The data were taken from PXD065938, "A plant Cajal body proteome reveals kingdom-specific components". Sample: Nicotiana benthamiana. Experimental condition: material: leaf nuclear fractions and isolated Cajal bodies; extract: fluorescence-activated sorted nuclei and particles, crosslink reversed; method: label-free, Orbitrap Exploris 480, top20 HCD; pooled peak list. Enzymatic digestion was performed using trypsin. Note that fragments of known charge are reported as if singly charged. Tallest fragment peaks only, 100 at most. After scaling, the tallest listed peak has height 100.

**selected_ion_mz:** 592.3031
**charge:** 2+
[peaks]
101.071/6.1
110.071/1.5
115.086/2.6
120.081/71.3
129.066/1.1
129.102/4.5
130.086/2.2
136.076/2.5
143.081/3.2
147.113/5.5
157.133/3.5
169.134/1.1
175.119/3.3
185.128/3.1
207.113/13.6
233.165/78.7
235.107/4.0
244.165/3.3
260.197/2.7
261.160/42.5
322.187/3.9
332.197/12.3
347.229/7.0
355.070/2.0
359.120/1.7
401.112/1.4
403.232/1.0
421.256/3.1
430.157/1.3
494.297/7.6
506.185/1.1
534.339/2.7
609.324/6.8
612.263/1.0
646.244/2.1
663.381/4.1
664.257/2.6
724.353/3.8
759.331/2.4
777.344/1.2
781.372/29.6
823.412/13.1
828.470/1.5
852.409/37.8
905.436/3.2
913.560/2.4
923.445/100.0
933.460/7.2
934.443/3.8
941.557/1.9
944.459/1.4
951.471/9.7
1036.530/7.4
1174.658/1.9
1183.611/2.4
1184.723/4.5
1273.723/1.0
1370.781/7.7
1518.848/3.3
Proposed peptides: {"FLAAGDDFSIK": "99%"}
Molecular formula: C55H82N12O17
Intensity explained: 82%
Observed mass: 1182.592 Da
What each peak is: 101.071 (AG-CO internal), 115.086 (AA-CO internal), 120.081 (immonium F), 129.066 (AG internal), 129.102 (y1-H2O), 130.086 (y1-NH3), 143.081 (AA internal), 147.113 (y1), 157.133 (LA-CO internal), 185.128 (LA internal), 207.113 (FS-CO internal), 233.165 (a2), 235.107 (FS internal), 260.197 (y2), 261.160 (b2), 332.197 (b3), 347.229 (y3), 359.120 (AGDD internal), 403.232 (b4), 494.297 (y4), 609.324 (y5), 724.353 (y6), 781.372 (y7), 852.409 (y8), 905.436 (y9-H2O), 923.445 (y9), 1036.530 (y10)